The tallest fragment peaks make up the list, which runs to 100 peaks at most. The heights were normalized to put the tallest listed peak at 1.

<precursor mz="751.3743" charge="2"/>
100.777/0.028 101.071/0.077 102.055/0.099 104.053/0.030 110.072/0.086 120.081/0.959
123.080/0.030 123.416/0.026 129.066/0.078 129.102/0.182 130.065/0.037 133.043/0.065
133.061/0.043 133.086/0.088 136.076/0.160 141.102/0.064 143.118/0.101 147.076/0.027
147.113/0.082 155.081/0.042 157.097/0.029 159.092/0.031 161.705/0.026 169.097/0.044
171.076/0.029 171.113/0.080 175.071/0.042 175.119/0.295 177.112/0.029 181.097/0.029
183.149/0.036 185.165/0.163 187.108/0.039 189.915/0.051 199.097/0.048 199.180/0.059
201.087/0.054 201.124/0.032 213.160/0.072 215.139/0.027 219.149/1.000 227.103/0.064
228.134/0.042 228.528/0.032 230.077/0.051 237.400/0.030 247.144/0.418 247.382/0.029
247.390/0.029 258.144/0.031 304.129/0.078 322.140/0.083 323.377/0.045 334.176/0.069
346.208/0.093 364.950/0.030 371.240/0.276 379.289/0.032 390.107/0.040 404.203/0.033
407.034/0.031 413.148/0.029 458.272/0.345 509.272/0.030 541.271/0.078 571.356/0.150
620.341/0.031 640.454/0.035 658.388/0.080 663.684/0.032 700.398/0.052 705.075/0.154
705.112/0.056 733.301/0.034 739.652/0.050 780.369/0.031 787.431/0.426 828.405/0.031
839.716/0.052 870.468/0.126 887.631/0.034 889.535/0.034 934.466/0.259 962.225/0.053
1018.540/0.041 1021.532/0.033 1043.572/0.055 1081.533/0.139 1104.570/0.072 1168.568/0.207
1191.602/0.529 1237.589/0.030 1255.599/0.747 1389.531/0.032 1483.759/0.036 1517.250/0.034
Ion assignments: y1 +R at 175.119, y3 +PV at 371.240, y4 +S at 458.272, y5 +L at 571.356, y6 +E at 700.398, y7 +S at 787.431, y8 +M(ox) at 934.466, y9 +F at 1081.533, y9(2+) at 541.271, y10 +S at 1168.568, y11 +S at 1255.599, b2 +FV at 247.144, b3 +S at 334.176, y8-64 at 870.468, y9-64(2+) at 509.272, y10-64 at 1104.570, y11-64 at 1191.602, y11-18 at 1237.589, a2 at 219.149, int(SS-28) at 147.076, int(VS-18) at 169.097, int(SS) at 175.071, int(VS) at 187.108, int(LS) at 201.124, int(SSF-18) at 304.129, int(SSF) at 322.140, Imm-E at 102.055, Imm-M at 104.053, Imm-F at 120.081
Interpretation: FVSSFM(ox)SELSPVR
P(correct): 99%
Other contenders: n/a
PTMs: oxidation on M6
Molecular formula: C67H104N16O21S
Error: +3.8 ppm
Cleavages seen: 10 of 12
Source protein: Mini-chromosome maintenance complex-binding protein (MCMBP, Q9BTE3)
Residues: 336-348
Species: Homo sapiens
Neutral mass: 1500.734 Da

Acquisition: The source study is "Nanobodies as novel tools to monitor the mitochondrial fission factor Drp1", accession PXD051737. The sample comes from Homo sapiens. Sample details: strain: HEK293; material: cell lysate pull-down (bound fraction); extract: nanotrap immunoprecipitation. The digesting enzyme was trypsin. The spectra were recorded on Q Exactive HF. Charge deconvolution was applied to those fragments whose charge was readable.